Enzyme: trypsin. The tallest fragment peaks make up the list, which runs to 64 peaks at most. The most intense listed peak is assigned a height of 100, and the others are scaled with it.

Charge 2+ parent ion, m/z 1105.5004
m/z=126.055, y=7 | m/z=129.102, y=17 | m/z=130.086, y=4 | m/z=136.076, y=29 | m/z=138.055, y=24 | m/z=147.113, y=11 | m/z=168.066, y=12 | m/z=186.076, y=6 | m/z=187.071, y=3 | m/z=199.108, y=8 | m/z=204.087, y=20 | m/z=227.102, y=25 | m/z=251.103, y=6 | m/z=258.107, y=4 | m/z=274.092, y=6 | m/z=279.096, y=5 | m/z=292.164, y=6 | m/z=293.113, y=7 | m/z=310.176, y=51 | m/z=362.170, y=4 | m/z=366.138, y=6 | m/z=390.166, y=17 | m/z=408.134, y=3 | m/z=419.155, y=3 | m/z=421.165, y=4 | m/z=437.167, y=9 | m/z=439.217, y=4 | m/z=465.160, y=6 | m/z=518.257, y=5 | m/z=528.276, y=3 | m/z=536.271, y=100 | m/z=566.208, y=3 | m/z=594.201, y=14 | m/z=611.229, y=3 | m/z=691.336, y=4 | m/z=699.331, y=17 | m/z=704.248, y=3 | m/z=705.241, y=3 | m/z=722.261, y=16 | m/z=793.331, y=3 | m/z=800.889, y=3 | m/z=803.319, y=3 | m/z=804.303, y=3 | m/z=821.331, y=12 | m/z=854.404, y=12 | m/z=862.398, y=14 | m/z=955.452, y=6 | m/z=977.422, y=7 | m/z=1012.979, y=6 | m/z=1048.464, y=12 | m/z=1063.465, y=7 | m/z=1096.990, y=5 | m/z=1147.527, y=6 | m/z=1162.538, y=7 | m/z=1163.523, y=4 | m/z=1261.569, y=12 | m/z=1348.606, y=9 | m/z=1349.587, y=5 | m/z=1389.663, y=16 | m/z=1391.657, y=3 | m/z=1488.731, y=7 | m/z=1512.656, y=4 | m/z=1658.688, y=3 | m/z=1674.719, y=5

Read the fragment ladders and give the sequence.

For precursor m/z 1105.5004 and charge 2+: neutral mass 2208.986 Da.

Beginning at water plus a proton (19.018), read the y ions from the C-terminus:
y1 147.113: +128.095 = K
y2 310.176: +163.063 = Y
y3 439.217: +129.041 = E
y4 536.271: +97.054 = P
y5 699.331: +163.060 = Y
y6 862.398: +163.067 = Y
y7 977.422: +115.024 = D
y8 1048.464: +71.042 = A
y9 1147.527: +99.063 = V
y10 1261.569: +114.042 = N
y11 1389.663: +128.094 = K
y12 1488.731: +99.068 = V
Subtracting the last y ion from MH+: 721.26 = a gap of unknown composition

Start at 1.007 (a proton) and follow the b series from the N-terminus:
b 187.071: +186.064 = a gap that fits W, or A + D, or E + G (order open)
b 465.160: +278.089 = a gap that fits D + Y, or F + M, or M + M(+15.99) (order open)
b 594.201: +129.041 = E
b 722.261: +128.060 = Q
b 821.331: +99.070 = V
b 1063.465: +242.134 = a gap that fits E + L/I, or K + N (order open)
b 1162.538: +99.073 = V
b 1348.606: +186.068 = a gap that fits W, or A + D, or E + G (order open)
b 1674.719: +326.113 = a gap consistent with Y + Y

These steps get as far as [186.064 Da][278.089 Da]EQVKNVADYYPEYK, leaving the gaps open.

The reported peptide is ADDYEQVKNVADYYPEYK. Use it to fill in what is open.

186.064 Da is AD, whose residues add up to 186.064.
278.089 Da is DY, whose residues add up to 278.090.
Peptide mass: 2208.985 Da (calculated).

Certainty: almost certain
Fragment ions: y1-H2O at 129.102, y1-NH3 at 130.086, immonium Y at 136.076, y1 at 147.113, b2 at 187.071, internal PE-CO at 199.108, internal PE at 227.102, internal DY-CO at 251.103, internal EQ at 258.107, internal DY at 279.096, y2-H2O at 292.164, internal YE at 293.113, y2 at 310.176, internal YPE at 390.166, a4 at 437.167, y3 at 439.217, b4 at 465.160, y4-H2O at 518.257, y4 at 536.271, a5 at 566.208, b5 at 594.201, y5 at 699.331, b6-H2O at 704.248, b6-NH3 at 705.241, b6 at 722.261, a7 at 793.331, b7-H2O at 803.319, b7-NH3 at 804.303, b7 at 821.331, y6 at 862.398, y7 at 977.422, y8 at 1048.464, b9 at 1063.465, precursor-NH3²⁺ at 1096.990, y9 at 1147.527, b10 at 1162.538, y10 at 1261.569, b12 at 1348.606, y11 at 1389.663, y12 at 1488.731, b14 at 1674.719